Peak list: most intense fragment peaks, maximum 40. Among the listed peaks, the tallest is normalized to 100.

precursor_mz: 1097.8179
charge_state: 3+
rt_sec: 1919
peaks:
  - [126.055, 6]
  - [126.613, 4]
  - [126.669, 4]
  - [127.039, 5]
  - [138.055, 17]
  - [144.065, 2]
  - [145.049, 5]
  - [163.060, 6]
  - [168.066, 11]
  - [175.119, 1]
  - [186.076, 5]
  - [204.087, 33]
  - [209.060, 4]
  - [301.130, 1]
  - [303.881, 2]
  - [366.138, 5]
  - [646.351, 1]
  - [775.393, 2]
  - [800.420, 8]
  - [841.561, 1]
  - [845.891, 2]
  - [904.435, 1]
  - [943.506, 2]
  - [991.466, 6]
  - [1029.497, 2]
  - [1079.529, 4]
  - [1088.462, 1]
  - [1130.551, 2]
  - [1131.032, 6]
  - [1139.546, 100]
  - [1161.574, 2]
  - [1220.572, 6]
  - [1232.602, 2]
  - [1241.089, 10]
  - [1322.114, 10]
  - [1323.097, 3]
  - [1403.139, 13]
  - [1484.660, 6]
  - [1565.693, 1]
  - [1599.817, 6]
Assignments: 175.119 (y1 +R) | 646.351 (y6) | 775.393 (y7 +E) | 904.435 (y8 +E) | 991.466 (y9 +S) | 1161.574 (y11 +GL) | 1232.602 (y12 +A) | 138.055 (HexNAc fragment) | 144.065 (HexNAc fragment) | 168.066 (HexNAc-2H2O) | 186.076 (HexNAc-H2O) | 204.087 (HexNAc) | 366.138 (HexHexNAc) | 1139.546 (Y1²⁺) | 1241.089 (Y2²⁺) | 1322.114 (Y3²⁺) | 1403.139 (Y4²⁺)
Best candidate: NRNNSTGVAGLSEEASAELR with an N-glycan of composition HexNAc2Hex5 (+1216.423 Da); the site is not settled, 90%

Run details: Species: Homo sapiens. Experimental condition: material: right atrium biopsy; clinical group: mitral valve regurgitation; fraction: 6. The peptides come from proteins digested with trypsin. The spectra come from Q Exactive, and fragmentation was by HCD.